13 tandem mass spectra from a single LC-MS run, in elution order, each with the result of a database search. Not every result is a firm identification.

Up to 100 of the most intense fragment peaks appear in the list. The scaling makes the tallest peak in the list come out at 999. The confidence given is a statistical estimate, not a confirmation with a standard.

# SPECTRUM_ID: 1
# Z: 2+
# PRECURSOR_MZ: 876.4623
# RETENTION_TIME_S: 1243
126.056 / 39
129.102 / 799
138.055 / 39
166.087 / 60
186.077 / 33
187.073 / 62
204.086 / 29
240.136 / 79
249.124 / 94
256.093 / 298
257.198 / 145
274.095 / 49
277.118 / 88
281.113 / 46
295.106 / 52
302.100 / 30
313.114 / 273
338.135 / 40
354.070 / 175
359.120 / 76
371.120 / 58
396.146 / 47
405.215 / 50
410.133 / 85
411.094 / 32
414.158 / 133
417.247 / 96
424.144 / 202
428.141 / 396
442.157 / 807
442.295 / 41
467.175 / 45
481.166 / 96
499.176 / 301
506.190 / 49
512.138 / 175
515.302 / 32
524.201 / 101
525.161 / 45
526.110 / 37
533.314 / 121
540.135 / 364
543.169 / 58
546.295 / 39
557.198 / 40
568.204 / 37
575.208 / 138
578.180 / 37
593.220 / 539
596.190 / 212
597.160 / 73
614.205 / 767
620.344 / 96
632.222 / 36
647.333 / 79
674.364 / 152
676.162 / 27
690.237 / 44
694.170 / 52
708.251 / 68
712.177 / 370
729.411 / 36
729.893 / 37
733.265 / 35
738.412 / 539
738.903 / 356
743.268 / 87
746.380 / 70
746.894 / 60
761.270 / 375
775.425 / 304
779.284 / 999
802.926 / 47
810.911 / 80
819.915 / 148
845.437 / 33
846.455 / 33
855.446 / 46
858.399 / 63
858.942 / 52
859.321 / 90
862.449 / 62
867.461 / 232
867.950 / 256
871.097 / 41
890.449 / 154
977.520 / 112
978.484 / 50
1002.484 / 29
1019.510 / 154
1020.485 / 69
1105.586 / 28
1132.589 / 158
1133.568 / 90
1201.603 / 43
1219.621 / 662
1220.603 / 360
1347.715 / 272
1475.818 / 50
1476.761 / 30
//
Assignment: FEKKSLEDKTEREL
Probability: 0.99
Calculated mass: 1750.9101 Da
Cleavages seen: 13 of 13
Source protein: Prothrombin (F2, P00734)
Stretches of unproven order: none
Identified fragments:
417.247  y3
546.295  y4
647.333  y5
775.425  y6
890.449  y7
1019.510  y8
1132.589  y9
1219.621  y10
1347.715  y11
674.364  y11++
1475.818  y12
738.412  y12++
802.926  y13++
277.118  b2
405.215  b3
533.314  b4
620.344  b5
862.449  b7
977.520  b8
1105.586  b9
746.380  b12++
810.911  b13++
1002.484  y8-NH3
1201.603  y10-H2O
729.411  y12-H2O++
729.893  y12-NH3++
515.302  b4-H2O
845.437  b7-NH3
249.124  a2
867.461  precursor-H2O++
867.950  precursor-NH3++
738.903  y12++ 13C
746.894  b12++ 13C

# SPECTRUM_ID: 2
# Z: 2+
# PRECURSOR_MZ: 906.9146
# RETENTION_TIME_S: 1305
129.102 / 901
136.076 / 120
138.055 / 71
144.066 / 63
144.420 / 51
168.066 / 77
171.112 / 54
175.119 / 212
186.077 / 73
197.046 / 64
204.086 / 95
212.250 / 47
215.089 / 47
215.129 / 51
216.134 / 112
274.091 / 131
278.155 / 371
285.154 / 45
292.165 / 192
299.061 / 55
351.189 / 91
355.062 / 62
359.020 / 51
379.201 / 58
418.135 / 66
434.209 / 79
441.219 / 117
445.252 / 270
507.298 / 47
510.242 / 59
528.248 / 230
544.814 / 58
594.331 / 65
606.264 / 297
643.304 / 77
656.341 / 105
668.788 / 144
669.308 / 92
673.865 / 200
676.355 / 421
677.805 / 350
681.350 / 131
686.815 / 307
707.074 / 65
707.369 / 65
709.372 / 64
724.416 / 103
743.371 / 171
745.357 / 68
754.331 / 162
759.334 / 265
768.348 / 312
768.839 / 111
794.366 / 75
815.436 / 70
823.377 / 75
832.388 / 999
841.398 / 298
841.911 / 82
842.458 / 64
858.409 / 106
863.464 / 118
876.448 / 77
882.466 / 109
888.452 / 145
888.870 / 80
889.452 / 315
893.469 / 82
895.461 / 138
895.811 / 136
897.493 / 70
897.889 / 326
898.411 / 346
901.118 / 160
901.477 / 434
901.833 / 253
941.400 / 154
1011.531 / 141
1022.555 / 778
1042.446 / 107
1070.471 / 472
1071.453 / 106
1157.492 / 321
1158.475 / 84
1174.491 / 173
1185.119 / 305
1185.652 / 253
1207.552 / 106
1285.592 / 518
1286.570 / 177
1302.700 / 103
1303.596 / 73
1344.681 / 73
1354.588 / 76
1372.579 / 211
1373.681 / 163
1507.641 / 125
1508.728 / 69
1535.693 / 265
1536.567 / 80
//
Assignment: YNRGDSTFESKSYKM
Probability: 0.99
Calculated mass: 1811.8148 Da
Cleavages seen: 10 of 14
Source protein: Fibrinogen alpha chain (FGA, P02671)
Stretches of unproven order: Y1-R3, G4-D5, S6-T7
Identified fragments:
278.155  y2
441.219  y3
528.248  y4
656.341  y5
743.371  y6
510.242  y8++
1207.552  y10
434.209  b3
606.264  b5
794.366  b7
941.400  b8
1070.471  b9
1157.492  b10
1285.592  b11
643.304  b11++
1372.579  b12
686.815  b12++
1535.693  b13
768.348  b13++
832.388  b14++
1354.588  b12-H2O
677.805  b12-H2O++
759.334  b13-H2O++
823.377  b14-H2O++
897.889  precursor-H2O++
898.411  precursor-NH3++
379.201  int KSY
507.298  int KSYK
136.076  Imm-Y
768.839  b13++ 13C

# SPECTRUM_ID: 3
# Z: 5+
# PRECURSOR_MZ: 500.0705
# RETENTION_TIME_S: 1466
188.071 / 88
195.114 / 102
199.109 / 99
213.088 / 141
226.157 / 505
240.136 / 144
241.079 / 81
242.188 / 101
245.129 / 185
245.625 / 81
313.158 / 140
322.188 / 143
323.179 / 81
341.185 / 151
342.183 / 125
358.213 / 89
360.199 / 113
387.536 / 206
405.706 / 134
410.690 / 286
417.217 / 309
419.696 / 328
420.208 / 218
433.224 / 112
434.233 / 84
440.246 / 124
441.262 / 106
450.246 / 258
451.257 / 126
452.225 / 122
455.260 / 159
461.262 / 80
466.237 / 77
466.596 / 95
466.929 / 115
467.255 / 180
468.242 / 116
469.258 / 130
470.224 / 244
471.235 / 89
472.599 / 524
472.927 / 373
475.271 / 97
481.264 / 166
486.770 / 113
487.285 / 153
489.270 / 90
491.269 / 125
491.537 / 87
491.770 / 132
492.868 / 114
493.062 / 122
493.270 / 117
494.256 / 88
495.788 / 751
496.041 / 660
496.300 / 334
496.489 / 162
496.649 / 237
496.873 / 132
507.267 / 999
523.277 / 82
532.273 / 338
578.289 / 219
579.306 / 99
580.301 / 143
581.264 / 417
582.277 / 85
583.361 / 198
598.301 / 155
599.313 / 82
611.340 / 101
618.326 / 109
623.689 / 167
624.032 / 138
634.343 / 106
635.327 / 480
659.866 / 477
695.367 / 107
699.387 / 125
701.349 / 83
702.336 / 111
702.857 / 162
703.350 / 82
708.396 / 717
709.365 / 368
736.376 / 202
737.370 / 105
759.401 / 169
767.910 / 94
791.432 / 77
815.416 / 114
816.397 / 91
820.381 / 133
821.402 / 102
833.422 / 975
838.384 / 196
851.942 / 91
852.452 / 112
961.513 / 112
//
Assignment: EEKPDKEPKPPFLKPTGAGQRF
Probability: 0.99
Calculated mass: 2495.3173 Da
Cleavages seen: 10 of 21
Source protein: FYN-binding protein 1 (FYB1, O15117)
Stretches of unproven order: E1-K9, F12-L13, G17-A18, R21-F22
Identified fragments:
322.188  y2
450.246  y3
507.267  y4
635.327  y6
736.376  y7
833.422  y8
417.217  y8++
961.513  y9
481.264  y9++
611.340  y11++
659.866  y12++
440.246  y12+++
708.396  y13++
472.599  y13+++
433.224  y3-NH3
245.625  y4-NH3++
815.416  y8-H2O
816.397  y8-NH3
699.387  y13-H2O++
241.079  b2-H2O
466.237  b4-H2O
581.264  b5-H2O
838.384  b7-H2O
419.696  b7-H2O++
532.273  b9-H2O++
702.857  b12-H2O++
703.350  b12-NH3++
759.401  b13-H2O++
195.114  int PP
199.109  int PT
213.088  int PD
226.157  int KP
242.188  int LK
245.129  int PF
341.185  int KPD
342.183  int PPF
358.213  int PFL
455.260  int PPFL
470.224  int EKPD
583.361  int PPFLK
695.367  int PDKEPK
471.235  int EKPD 13C
472.927  y13+++ 13C
582.277  b5-H2O 13C
737.370  y7 13C

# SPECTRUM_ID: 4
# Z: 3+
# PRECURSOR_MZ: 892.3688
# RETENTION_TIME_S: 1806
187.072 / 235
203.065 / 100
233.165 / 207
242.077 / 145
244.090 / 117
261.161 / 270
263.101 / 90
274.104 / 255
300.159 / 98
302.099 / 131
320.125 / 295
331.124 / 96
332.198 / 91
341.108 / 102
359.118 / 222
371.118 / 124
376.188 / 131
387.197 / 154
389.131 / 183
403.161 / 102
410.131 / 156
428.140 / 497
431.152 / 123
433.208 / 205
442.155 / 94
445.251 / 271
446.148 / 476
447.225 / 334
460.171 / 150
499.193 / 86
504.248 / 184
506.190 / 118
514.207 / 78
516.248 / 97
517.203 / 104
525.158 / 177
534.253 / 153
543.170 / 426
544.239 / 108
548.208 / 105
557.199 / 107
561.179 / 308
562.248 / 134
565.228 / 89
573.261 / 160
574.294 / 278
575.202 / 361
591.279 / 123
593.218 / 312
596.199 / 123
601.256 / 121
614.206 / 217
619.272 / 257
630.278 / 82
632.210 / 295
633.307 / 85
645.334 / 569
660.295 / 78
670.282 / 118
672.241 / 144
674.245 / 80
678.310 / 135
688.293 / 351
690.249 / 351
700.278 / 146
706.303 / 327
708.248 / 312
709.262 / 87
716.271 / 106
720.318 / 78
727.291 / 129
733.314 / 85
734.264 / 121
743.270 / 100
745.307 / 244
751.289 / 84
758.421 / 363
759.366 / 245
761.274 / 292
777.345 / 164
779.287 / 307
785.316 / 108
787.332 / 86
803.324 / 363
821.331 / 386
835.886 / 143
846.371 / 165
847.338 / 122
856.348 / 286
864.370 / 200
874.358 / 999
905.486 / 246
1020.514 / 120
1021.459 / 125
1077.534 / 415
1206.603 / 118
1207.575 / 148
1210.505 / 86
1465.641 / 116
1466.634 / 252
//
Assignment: none found

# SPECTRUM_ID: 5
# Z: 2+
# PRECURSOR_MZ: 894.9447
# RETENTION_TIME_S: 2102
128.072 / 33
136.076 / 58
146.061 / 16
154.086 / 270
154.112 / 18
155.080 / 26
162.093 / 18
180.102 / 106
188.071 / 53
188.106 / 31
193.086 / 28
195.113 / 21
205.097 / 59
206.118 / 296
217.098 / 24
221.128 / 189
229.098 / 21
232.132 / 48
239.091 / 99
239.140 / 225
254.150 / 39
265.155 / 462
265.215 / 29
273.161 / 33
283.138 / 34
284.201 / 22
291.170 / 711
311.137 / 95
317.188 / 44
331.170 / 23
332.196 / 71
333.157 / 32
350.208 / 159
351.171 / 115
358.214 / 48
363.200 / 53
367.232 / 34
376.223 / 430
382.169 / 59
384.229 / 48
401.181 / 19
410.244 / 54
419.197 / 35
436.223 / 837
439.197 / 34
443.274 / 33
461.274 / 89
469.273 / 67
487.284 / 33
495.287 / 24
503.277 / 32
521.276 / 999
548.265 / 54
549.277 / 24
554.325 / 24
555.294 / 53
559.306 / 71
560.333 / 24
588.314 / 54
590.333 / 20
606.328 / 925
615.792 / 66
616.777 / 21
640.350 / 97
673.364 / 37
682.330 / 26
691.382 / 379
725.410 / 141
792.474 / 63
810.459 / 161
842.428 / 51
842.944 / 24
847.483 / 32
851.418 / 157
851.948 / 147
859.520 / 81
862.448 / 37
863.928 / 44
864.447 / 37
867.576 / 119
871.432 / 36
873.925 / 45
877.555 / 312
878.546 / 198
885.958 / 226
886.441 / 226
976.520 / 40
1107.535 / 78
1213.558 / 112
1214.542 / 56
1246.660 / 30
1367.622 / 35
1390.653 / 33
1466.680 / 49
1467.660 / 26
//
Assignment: [-17.0265]-QAGAAGSRMNFRPGVLSS
Probability: 0.90
Calculated mass: 1787.8737 Da
Cleavages seen: 9 of 17
Source protein: Inter-alpha-trypsin inhibitor heavy chain H4 (ITIH4, Q14624)
Stretches of unproven order: Q1-A4, S7-R8, F11-R12, P13-L16
Identified fragments:
193.086  y2
559.306  y6
862.448  y8
976.520  y9
1107.535  y10
311.137  b4
382.169  b5
439.197  b6
682.330  b8
615.792  b12++
842.428  b17++
1246.660  y11-NH3
1390.653  y13-NH3
1213.558  b12-NH3
1367.622  b14-NH3
1466.680  b15-NH3
155.080  a2
283.138  a4
885.958  precursor-H2O++
886.441  precursor-NH3++
842.944  b17++ 13C
1214.542  b12-NH3 13C
1467.660  b15-NH3 13C

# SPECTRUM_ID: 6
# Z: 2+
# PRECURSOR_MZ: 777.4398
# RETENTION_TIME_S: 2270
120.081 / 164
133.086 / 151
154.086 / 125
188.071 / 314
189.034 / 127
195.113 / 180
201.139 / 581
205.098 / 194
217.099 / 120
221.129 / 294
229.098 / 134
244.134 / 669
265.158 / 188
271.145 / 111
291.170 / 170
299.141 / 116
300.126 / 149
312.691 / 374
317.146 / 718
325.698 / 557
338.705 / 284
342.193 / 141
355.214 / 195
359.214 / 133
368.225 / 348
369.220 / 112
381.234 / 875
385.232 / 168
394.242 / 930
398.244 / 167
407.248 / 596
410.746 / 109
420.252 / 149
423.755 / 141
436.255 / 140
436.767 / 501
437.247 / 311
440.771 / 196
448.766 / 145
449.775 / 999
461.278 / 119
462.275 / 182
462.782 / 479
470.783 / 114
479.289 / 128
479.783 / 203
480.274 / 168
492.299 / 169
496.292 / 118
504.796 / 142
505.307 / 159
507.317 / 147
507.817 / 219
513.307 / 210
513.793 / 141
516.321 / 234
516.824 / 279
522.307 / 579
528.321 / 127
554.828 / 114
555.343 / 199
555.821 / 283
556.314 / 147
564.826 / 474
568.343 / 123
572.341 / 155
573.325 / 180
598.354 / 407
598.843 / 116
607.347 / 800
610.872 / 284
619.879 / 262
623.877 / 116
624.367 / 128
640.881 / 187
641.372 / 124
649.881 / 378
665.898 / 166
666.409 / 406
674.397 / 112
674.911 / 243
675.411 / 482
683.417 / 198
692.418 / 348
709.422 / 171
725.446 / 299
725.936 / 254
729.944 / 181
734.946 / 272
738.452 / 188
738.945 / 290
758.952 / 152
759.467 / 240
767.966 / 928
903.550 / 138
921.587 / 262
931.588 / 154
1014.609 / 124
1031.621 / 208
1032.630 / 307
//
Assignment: no confident match

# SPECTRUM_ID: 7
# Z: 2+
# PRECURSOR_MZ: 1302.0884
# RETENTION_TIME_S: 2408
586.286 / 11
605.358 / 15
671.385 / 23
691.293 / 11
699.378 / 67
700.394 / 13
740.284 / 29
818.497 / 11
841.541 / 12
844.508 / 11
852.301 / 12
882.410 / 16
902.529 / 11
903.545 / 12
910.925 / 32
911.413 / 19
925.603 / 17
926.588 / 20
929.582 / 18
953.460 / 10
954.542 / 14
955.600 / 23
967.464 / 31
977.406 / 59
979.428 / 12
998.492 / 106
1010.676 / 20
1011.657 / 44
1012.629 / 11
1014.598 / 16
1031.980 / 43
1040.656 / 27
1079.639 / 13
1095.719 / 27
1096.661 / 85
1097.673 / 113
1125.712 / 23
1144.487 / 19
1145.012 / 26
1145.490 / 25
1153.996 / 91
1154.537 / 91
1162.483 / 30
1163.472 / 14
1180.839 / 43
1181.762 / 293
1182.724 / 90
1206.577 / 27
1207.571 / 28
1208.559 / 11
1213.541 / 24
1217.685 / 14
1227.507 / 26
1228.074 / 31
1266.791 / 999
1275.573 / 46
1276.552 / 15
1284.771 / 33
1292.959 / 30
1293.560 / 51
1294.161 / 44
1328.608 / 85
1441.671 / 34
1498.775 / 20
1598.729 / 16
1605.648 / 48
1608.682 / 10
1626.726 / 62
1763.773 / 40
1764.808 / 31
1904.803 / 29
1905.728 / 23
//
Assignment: SLDRNLPSDSQDLGQHGLEEDFM
Probability: 0.99
Calculated mass: 2602.1606 Da
Cleavages seen: 14 of 22
Source protein: Serglycin (SRGN, P10124)
Stretches of unproven order: S1-D3, R4-N5, P7-D9, S10-Q11, G14-Q15, E20-D21
Identified fragments:
977.406  y8
1162.483  y10
1275.573  y11
1605.648  y14
1904.803  y17
1144.487  y20++
586.286  b5
699.378  b6
998.492  b9
1213.541  b11
1328.608  b12
1441.671  b13
1626.726  b15
1763.773  b16
882.410  b16++
910.925  b17++
967.464  b18++
1031.980  b19++
1153.996  b21++
1227.507  b22++
1145.490  y10-NH3
1608.682  b15-H2O
1145.012  b21-H2O++
671.385  a6
1293.560  precursor-NH3++
911.413  b17++ 13C
1163.472  y10 13C

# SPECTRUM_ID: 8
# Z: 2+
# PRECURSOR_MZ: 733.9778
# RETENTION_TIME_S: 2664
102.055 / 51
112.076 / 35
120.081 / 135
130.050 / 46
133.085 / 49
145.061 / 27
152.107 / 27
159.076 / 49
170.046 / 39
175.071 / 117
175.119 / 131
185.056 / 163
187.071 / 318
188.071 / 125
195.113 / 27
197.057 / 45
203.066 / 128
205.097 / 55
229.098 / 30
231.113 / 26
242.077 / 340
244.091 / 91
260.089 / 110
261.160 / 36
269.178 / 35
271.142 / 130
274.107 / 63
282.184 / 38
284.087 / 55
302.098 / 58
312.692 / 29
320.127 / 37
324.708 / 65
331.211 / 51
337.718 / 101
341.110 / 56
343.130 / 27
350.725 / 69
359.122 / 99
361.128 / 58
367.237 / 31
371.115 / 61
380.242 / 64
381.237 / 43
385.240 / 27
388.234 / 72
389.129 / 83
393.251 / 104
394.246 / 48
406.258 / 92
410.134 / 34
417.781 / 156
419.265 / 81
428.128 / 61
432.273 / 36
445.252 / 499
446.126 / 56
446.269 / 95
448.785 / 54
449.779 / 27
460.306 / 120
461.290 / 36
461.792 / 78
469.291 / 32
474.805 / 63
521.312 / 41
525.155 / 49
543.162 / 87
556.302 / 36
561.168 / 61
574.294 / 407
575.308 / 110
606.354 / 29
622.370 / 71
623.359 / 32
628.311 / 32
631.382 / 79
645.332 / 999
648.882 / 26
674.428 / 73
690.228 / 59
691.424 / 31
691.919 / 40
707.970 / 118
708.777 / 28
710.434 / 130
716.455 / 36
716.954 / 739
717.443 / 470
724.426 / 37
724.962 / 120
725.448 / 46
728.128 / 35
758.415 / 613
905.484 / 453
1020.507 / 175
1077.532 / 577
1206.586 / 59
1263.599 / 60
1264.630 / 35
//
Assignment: not identified
A peptide near this m/z would explain some peaks: DSGEGDFLAEGGGVR (2+, m/z 733.33): y1 175.119, b2 203.066, b3 260.089, y3 331.211, y4 388.234, b4 389.129, y5 445.252, y6 574.294, y7 645.332, y8 758.415, y9 905.484, y10 1020.507, y11 1077.532, y12 1206.586, y13 1263.599

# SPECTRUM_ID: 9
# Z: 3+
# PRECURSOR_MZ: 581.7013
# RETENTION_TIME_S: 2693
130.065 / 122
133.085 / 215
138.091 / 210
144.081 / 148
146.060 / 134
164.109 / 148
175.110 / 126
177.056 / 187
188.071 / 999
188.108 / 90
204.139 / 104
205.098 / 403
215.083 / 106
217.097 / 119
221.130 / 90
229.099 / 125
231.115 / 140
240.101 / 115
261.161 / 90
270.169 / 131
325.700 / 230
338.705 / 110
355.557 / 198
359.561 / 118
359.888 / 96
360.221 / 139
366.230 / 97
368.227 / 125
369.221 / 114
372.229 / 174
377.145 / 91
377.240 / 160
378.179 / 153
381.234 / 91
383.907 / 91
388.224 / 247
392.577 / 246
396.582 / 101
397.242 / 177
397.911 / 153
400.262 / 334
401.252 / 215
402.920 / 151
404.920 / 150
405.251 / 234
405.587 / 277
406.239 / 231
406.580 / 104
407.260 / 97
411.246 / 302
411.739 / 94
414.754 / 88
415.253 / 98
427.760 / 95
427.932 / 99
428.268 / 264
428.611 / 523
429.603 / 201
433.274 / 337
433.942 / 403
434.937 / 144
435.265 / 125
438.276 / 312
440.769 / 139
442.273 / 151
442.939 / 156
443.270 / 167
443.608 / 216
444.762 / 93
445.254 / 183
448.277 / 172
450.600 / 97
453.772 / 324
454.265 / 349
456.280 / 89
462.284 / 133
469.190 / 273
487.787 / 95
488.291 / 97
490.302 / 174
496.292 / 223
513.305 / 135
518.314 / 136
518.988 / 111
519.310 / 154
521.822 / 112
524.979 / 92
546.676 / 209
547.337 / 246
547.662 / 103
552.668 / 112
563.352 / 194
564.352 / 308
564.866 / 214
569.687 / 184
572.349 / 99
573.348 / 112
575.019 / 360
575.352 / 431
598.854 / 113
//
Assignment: no confident match

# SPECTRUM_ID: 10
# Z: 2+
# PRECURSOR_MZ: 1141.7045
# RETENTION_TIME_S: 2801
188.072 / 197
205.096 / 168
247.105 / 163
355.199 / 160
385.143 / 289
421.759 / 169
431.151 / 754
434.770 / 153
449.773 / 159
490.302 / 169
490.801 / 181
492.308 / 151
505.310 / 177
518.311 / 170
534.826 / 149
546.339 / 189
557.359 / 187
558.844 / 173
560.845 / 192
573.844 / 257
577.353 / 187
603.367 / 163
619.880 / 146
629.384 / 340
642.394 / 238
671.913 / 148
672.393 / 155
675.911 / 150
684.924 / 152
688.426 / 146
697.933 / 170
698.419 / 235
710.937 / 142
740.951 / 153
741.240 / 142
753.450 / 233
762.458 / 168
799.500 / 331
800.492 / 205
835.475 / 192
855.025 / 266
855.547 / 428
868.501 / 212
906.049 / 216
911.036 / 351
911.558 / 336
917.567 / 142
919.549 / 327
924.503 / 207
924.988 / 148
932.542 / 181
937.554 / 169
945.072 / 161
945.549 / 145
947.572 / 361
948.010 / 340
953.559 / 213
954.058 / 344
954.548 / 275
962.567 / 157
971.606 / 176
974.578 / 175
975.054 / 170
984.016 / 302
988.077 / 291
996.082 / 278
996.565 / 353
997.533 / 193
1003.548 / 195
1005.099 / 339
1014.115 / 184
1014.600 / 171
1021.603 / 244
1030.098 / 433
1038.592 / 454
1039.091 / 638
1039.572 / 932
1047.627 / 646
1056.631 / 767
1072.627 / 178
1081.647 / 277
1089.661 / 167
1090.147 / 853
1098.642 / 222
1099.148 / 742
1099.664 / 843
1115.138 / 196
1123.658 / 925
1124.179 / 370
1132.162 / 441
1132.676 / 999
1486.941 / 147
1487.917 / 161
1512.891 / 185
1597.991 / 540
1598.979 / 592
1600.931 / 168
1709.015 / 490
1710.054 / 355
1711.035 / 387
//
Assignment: none found

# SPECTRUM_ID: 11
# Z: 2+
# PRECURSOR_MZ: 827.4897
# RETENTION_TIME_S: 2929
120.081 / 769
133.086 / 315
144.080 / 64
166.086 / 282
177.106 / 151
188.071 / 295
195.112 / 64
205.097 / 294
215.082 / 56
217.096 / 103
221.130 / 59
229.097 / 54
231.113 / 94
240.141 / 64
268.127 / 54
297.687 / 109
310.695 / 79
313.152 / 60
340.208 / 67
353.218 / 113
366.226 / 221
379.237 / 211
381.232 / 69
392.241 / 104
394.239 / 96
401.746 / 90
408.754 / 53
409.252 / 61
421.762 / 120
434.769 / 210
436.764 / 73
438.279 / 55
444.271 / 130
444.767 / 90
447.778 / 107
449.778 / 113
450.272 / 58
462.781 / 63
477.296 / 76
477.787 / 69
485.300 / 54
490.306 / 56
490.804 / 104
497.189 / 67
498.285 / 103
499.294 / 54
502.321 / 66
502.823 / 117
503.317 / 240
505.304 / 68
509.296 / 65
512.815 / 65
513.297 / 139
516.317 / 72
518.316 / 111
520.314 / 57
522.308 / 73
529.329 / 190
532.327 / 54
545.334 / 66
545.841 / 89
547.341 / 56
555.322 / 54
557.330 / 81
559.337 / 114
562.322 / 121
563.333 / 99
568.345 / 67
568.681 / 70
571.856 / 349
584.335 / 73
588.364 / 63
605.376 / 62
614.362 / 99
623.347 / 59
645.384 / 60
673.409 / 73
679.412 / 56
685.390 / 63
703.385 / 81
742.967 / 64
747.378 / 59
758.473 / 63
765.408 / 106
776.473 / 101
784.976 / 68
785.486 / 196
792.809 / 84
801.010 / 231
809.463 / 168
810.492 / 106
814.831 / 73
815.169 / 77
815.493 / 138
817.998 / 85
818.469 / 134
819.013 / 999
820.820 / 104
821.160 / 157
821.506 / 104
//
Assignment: no reliable match

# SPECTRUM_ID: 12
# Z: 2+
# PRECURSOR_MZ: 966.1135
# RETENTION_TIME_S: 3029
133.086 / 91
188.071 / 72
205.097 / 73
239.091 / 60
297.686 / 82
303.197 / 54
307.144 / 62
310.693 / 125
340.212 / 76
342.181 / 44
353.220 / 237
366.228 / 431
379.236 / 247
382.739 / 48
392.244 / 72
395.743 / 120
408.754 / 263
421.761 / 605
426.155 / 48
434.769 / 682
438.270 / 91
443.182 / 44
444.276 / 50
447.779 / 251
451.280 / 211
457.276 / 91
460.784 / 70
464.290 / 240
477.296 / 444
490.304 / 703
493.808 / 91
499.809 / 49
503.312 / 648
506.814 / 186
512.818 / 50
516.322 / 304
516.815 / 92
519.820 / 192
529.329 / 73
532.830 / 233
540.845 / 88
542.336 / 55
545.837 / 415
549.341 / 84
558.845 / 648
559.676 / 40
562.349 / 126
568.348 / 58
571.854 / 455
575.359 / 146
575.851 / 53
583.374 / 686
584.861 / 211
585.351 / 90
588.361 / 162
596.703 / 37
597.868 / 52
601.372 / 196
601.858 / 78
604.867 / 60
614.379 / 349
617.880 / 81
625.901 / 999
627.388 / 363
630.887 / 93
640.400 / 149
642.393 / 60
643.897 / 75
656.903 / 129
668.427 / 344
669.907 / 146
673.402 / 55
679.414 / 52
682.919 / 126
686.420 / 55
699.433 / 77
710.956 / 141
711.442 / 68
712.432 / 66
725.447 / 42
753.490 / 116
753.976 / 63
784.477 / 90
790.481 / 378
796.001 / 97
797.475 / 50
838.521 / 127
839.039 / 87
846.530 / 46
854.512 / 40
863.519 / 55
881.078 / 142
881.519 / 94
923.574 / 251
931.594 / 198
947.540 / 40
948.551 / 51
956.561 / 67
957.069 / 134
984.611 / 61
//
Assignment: unknown

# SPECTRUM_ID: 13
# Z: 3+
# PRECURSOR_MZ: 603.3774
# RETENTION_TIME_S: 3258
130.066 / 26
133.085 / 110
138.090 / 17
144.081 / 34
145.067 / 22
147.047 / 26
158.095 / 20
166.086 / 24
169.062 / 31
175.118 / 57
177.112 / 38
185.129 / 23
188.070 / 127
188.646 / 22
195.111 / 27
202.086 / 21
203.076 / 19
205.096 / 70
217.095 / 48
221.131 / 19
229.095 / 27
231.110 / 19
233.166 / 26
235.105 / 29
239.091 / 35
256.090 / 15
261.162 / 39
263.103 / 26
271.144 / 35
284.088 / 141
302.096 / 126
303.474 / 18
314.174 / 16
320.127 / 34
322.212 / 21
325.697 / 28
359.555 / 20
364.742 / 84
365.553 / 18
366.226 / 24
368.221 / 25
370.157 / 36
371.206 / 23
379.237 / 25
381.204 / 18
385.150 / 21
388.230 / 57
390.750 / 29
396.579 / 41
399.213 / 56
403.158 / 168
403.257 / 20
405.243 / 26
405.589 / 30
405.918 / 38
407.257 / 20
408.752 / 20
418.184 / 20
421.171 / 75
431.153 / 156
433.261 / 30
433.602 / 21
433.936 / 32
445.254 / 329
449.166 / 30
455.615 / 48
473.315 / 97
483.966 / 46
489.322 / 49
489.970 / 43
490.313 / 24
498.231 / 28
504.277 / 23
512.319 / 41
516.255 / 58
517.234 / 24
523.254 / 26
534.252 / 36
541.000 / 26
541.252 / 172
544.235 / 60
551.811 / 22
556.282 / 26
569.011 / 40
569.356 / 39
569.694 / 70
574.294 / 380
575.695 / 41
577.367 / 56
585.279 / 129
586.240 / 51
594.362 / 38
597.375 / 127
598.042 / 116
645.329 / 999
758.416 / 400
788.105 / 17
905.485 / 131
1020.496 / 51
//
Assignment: not identified
A peptide near this m/z would explain some peaks: EGDFLAEGGGVR (2+, m/z 603.79): y1 175.118, b3 302.096, y4 388.230, y5 445.254, b4 449.166, y6 574.294, y7 645.329, y8 758.416, y9 905.485

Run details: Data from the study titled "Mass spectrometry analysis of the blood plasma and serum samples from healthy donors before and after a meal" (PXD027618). Taxon: Homo sapiens. The sample: material: blood serum; clinical group: healthy; extract: endogenous peptides (below 10 kDa ultrafiltrate, C18 desalted). No protease digestion was performed before the peptides were measured. The data come from Q Exactive HF.